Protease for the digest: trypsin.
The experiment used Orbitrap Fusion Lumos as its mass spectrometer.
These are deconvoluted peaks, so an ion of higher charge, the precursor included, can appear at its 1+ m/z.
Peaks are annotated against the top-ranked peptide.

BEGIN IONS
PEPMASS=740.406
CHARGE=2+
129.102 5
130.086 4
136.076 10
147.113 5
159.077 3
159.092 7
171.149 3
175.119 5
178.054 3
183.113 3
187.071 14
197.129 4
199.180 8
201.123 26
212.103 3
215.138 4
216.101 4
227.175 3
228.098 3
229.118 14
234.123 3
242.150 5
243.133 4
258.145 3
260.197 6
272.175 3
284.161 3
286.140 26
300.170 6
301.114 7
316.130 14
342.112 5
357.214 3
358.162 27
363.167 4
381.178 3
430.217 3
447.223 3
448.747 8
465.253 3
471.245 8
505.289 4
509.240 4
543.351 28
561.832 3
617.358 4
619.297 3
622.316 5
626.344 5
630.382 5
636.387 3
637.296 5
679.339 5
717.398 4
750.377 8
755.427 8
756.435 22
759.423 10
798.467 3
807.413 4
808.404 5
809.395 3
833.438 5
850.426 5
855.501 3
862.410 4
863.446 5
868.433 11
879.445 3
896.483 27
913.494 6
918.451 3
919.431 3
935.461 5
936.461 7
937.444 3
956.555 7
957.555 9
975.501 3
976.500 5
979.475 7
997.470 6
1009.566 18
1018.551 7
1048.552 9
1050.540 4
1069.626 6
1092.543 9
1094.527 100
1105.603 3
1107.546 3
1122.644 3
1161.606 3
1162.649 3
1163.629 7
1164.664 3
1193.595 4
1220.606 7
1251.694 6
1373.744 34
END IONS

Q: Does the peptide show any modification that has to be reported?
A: Nope.

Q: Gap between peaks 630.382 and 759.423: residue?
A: gap=129.041; residue=glutamate (E); residue mass=129.043

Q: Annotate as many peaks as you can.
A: 147.113 y1 +K, 260.197 y2 +L, 630.382 y5 +ELQ, 759.423 y6 +E, 896.483 y7 +H, 448.747 y7^2, 1009.566 y8 +I, 505.289 y8^2, 1122.644 y9 +I, 561.832 y9^2, 1251.694 y10 +E, 626.344 y10^2, 229.118 b2 +DI, 358.162 b3 +E, 471.245 b4 +I, 850.426 b7 +IHE, 979.475 b8 +E, 1092.543 b9 +L, 1220.606 b10 +Q, 129.102 y1-18, 130.086 y1-17, 879.445 y7-17, 201.123 a2

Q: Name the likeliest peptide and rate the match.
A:
* DIEIIHEELQLK - 99%

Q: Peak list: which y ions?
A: y1, y2, y5, y6, y7, y8, y9 and y10.